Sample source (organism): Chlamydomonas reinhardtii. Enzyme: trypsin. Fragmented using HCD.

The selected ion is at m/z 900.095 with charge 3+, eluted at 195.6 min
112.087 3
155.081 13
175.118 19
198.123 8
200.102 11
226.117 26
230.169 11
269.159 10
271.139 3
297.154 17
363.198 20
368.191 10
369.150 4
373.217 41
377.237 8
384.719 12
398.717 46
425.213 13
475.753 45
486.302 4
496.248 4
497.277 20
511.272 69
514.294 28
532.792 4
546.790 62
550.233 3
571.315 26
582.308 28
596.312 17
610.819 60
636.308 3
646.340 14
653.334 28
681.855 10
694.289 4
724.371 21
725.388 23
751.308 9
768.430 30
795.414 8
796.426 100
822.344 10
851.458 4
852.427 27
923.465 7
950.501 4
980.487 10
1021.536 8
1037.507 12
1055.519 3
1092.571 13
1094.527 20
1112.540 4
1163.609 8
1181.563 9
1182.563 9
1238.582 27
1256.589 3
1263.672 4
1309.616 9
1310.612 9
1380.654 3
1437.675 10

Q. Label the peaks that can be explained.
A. imm. R-NH3 = 112.087; internal GP = 155.081; y1 = 175.118; internal GAA = 200.102; internal PGA = 226.117; intact tag = 230.169; internal GAAA = 271.139; internal APGA = 297.154; b5 2+ = 363.198; internal PGAAA = 368.191; y3 = 373.217; b1 = 377.237; b6 2+ = 398.717; internal PGAAAG = 425.213; b8 2+ = 475.753; a2 = 486.302; b9 2+ = 511.272; b2 = 514.294; b10 2+ = 546.790; b3 = 571.315; b11 2+ = 582.308; y6-H3PO4 = 596.312; b12 2+ = 610.819; b13 2+ = 646.340; y7-H3PO4 = 653.334; b14 2+ = 681.855; y6 = 694.289; y8-H3PO4 = 724.371; b5 = 725.388; y7 = 751.308; a6 = 768.430; y9-H3PO4 = 795.414; b6 = 796.426; y8 = 822.344; y10-H3PO4 = 852.427; y11-H3PO4 = 923.465; b8 = 950.501; y12-H3PO4 = 980.487; b9 = 1021.536; y13-H3PO4 = 1037.507; b10 = 1092.571; y14-H3PO4 = 1094.527; b11 = 1163.609; y15-H3PO4 = 1181.563; y15-H3PO4 M+1 = 1182.563; y16-H3PO4 = 1238.582; y17-H3PO4 = 1309.616; y17-H3PO4 M+1 = 1310.612; y18-H3PO4 = 1380.654; y19-H3PO4 = 1437.675

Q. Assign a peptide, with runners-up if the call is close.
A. [TMT6plex]-FHGPGAPGAAAGAAGSGGGAGAAGPGS[Phospho]PTR
Conf.: 0.99